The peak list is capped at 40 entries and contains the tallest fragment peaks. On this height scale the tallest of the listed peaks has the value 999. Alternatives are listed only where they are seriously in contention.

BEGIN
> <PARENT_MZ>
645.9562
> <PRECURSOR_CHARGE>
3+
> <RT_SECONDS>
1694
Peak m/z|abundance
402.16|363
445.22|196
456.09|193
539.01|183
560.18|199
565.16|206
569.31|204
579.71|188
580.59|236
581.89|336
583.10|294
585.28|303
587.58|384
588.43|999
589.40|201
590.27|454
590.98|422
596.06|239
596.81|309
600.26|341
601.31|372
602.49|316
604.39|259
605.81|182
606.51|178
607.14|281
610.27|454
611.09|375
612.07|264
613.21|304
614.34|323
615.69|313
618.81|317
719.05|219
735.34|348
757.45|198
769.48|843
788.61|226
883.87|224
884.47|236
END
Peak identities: y4+ (402.16) | y5+ (565.16) | y9++ (590.27) | y11++ (719.05) | b7+ (757.45) | y12++ (769.48) | y14++ (883.87)
Likeliest peptide: VADLTEQY[Phospho]NEQYGAVR
Assignment confidence: 0.80
Next best: VADLTEQYNEQY[Phospho]GAVR (0.10)
Source protein: RNA-binding protein 4 (RBM4, Q9BWF3)
Protein's organism: Homo sapiens
Precursor neutral mass: 1934.847 Da

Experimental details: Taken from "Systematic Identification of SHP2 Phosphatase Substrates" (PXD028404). Species sampled: Homo sapiens. Sample conditions: strain: HEK293 SHP2 knockout; material: cells; genotype: SHP2 C459S/D425A substrate-trapping mutant; treatment: EGF; extract: SHP2 substrate-trap immunoprecipitation, PolyMAC phosphopeptide enrichment. For digestion, trypsin was used. The mass spectrometer used was LTQ Orbitrap Velos, with CID as the fragmentation method. Fragment masses are of low resolution, good to about 0.5 m/z.